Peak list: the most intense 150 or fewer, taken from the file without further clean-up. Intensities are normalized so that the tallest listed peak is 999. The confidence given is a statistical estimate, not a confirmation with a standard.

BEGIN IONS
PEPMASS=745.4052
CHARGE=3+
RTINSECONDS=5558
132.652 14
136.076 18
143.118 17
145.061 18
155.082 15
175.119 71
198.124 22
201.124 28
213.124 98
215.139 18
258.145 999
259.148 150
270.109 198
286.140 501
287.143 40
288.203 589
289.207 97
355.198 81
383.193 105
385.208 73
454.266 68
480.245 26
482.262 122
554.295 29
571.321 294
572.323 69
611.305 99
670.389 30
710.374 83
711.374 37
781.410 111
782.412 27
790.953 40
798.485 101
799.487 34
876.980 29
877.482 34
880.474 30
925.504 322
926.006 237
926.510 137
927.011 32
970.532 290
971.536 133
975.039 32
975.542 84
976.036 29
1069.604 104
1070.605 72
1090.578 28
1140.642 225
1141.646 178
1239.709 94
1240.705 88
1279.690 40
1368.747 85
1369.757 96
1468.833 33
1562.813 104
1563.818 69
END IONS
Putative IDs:
  (cam)-DIVPGDIVEVAVGDKVPADIR [0.35]
  (cam)-DIVPGDIVEVAVGDKVPADLR [0.35]
Observed mass: 2233.194 Da
Explained peaks, assuming the first:
145.061 a(1)
155.082 int PG
175.119 y(1)
258.145 a(2)
259.148 a(2) M+1
270.109 int PGD
286.140 b(2)
287.143 b(2) M+1
288.203 y(2)
289.207 y(2) M+1
383.193 int PGDI
385.208 b(3)
454.266 a(4)
482.262 b(4)
554.295 y(5)-NH3
571.321 y(5)
572.323 y(5) M+1
611.305 int PGDIVE
670.389 y(6)
790.953 y(15)^2
798.485 y(7)
799.487 y(7) M+1
876.980 y(17)^2
877.482 y(17)^2 M+1
925.504 y(18)^2
926.006 y(18)^2 M+1
926.510 y(18)^2 M+2
927.011 y(18)^2 M+3
970.532 y(9)
971.536 y(9) M+1
975.039 y(19)^2
1069.604 y(10)
1070.605 y(10) M+1
1140.642 y(11)
1141.646 y(11) M+1
1239.709 y(12)
1240.705 y(12) M+1
1368.747 y(13)
1369.757 y(13) M+1

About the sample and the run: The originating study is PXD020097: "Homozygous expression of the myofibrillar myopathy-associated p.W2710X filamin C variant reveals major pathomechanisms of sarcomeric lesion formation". The sample derives from Mus musculus. Sample details: material: soleus muscle fiber sarcoplasm, laser-microdissected; extract: tryptic digest. Protein cleavage by trypsin. Spectra from Q Exactive.